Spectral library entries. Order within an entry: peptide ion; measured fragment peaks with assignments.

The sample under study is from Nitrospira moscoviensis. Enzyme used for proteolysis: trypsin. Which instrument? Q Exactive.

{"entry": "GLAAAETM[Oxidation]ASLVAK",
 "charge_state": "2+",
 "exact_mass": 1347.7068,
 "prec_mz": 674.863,
 "mz_values": [98.061,101.072,102.056,110.072,115.087,116.071,120.081,129.103,130.087,136.076,143.082,143.118,147.113,155.082,157.134,169.098,169.134,171.113,173.092,175.120,187.144,197.128,199.108,200.139,201.087,201.123,212.103,214.086,214.118,215.139,216.099,218.150,221.129,240.133,242.150,244.166,246.156,249.124,254.149,268.167,271.138,280.097,282.181,285.193,295.110,313.188,317.218,396.190,431.273,471.307,584.384,588.369,712.477,772.447,836.451,901.489,965.483,972.524,973.515,1036.528,1082.506,1083.504,1086.617,1107.561],
 "intensity_values": [0.06,0.10,0.13,0.23,0.16,0.07,0.19,1.00,0.15,0.21,0.19,0.63,0.23,0.06,0.06,0.07,0.07,0.89,0.06,0.59,0.07,0.17,0.06,0.08,0.09,0.12,0.07,0.19,0.07,0.08,0.06,0.21,0.08,0.08,0.64,0.11,0.10,0.11,0.06,0.15,0.06,0.12,0.07,0.12,0.09,0.13,0.09,0.08,0.06,0.17,0.08,0.10,0.09,0.10,0.12,0.09,0.10,0.13,0.06,0.06,0.06,0.09,0.06,0.06],
 "assignment": ["","","Imm-E","","","","","y(1)-H2O","y(1)-NH3","","","a(2)","y(1)","","","","","b(2)","","","","","","y(2)-H2O","","y(2)-NH3","","","internal AAA","","","y(2)","","","b(3)","","","","","","","","","a(4)","","b(4)","y(3)","","","","","y(6)","","","y(8)","","y(9)","","","y(10)","","","","y(11)"]}
Probability: 99%

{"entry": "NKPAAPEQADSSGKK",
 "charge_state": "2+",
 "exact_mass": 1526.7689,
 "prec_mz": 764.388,
 "mz_values": [110.070,116.916,117.588,119.669,129.102,130.086,141.102,142.032,147.112,160.042,169.096,175.118,184.107,186.123,187.144,187.988,198.123,204.947,209.091,225.133,226.117,233.040,240.133,243.144,254.149,278.953,288.996,293.060,294.771,303.962,314.179,320.975,327.161,349.017,363.982,364.990,371.328,419.262,438.729,452.231,465.240,482.265,506.290,523.754,537.969,559.271,631.945,643.318,665.322,692.349,712.358,755.881,820.403,900.390,918.398,1046.504,1048.489,1117.520,1139.511,1140.539,1188.559,1267.612,1285.630,1436.394],
 "intensity_values": [0.03,0.03,0.04,0.03,1.00,0.04,0.10,0.08,0.07,0.12,0.31,0.05,0.29,0.05,0.04,0.03,0.12,0.04,0.65,0.11,0.46,0.04,0.32,0.19,0.04,0.04,0.04,0.12,0.03,0.09,0.04,0.05,0.03,0.04,0.18,0.06,0.03,0.05,0.03,0.04,0.09,0.08,0.12,0.13,0.03,0.12,0.04,0.20,0.03,0.06,0.04,0.04,0.06,0.08,0.04,0.61,0.05,0.14,0.04,0.05,0.11,0.05,0.76,0.04],
 "assignment": ["","","","","y(1)-H2O","y(1)-NH3","","","y(1)","","","","","","","","","","","b(2)-H2O","b(2)-NH3","","internal PAA","b(2)","","","","","","","","","","","","","","y(4)","","","b(5)-NH3","b(5)","y(5)","y(10) 2+","","y(11) 2+","","y(13) 2+","","y(7)","","precursor-NH3 2+","y(8)","","","y(10)","","y(11)","","","y(12)","y(13)-H2O","y(13)",""]}
Probability: 99%

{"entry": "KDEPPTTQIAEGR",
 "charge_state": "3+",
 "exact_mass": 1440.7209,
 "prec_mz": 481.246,
 "mz_values": [101.071,102.055,115.086,119.081,129.102,130.086,147.112,157.133,158.092,159.112,171.112,173.092,173.127,175.118,185.128,196.143,197.128,199.106,199.180,201.086,201.123,212.102,215.113,227.102,230.113,232.139,244.128,246.180,259.091,278.149,296.159,311.661,328.178,342.126,348.668,353.181,354.170,355.159,360.099,361.180,367.177,373.169,375.691,376.187,402.243,415.193,432.218,452.213,470.223,489.139,504.261,531.286,545.303,619.290,650.306,656.331,668.316,673.359,734.317,751.359,774.404,847.392,879.397,897.416],
 "intensity_values": [0.23,0.07,0.06,0.09,0.33,0.07,0.12,0.05,0.14,0.06,0.06,0.05,0.20,0.23,0.07,0.05,0.06,0.06,0.40,0.05,0.06,0.05,0.13,0.08,0.13,0.58,0.06,0.12,0.05,0.08,0.05,0.06,0.11,0.06,0.05,0.05,0.05,0.07,0.07,0.23,0.31,0.10,0.08,0.07,0.07,0.06,1.00,0.06,0.27,0.11,0.06,0.04,0.64,0.06,0.13,0.13,0.10,0.16,0.26,0.08,0.07,0.13,0.05,0.10],
 "assignment": ["Imm-Q","Imm-E","","","","","","internal IA-CO","y(1)-NH3","","internal PT-CO","internal AE-CO","","y(1)","internal IA","","","internal PT","","internal AE","","internal TQ-H2O","y(2)-NH3","b(2)-NH3","internal TQ","y(2)","b(2)","","","internal PPT-H2O","internal PPT","","y(6)-H2O 2+","internal DEP","","","","b(3)-H2O","","y(3)","","b(3)","","b(7)-H2O 2+","","y(4)-NH3","y(4)","b(4)-H2O","b(4)","","","","y(5)","","b(6)-H2O","y(6)-NH3","b(6)","y(6)","","b(7)-H2O","y(7)","","","b(8)"]}
Probability: 99%

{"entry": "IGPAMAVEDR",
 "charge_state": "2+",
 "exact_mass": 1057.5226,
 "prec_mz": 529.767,
 "mz_values": [84.045,84.081,86.097,101.071,102.055,104.053,110.071,112.087,115.087,120.081,127.086,129.102,130.086,136.075,141.101,143.081,143.117,147.112,153.586,155.081,169.096,171.112,173.128,175.118,197.128,198.123,201.123,204.134,215.138,218.148,225.122,226.117,247.107,258.107,265.117,268.165,275.101,281.160,283.143,289.186,290.144,300.135,311.207,319.159,371.172,375.233,405.174,419.189,444.713,473.223,474.302,507.290,518.254,588.338,589.292,689.386,720.211,720.330,764.386,791.366,818.439,836.213,888.414,945.438],
 "intensity_values": [0.09,0.14,1.00,0.05,0.19,0.06,0.04,0.05,0.11,0.10,0.18,0.18,0.09,0.25,0.44,0.04,0.07,0.13,0.04,0.28,0.56,0.14,0.05,0.53,0.15,0.04,0.04,0.04,0.18,0.08,0.05,0.26,0.15,0.06,0.18,0.07,0.05,0.10,0.04,0.06,0.26,0.10,0.05,0.05,0.08,0.08,0.05,0.13,0.26,0.04,0.04,0.05,0.31,0.08,0.61,0.09,0.04,0.76,0.05,0.51,0.12,0.04,0.07,0.29],
 "assignment": ["Imm-E-H2O","","Imm-L/I","","Imm-E","Imm-M","","Imm-R-NH3","","","internal GP-CO","","","","internal PA-CO","","a(2)","","","internal GP","internal PA","b(2)","","y(1)","","","","","","","","internal GPA","","","","b(3)","","","","","y(2)","internal PAM","","","internal PAMA","","","y(3)","y(8) 2+","y(9) 2+","","","y(4)","","y(5)","","","y(6)","","y(7)","","","y(8)","y(9)"]}
Probability: 99%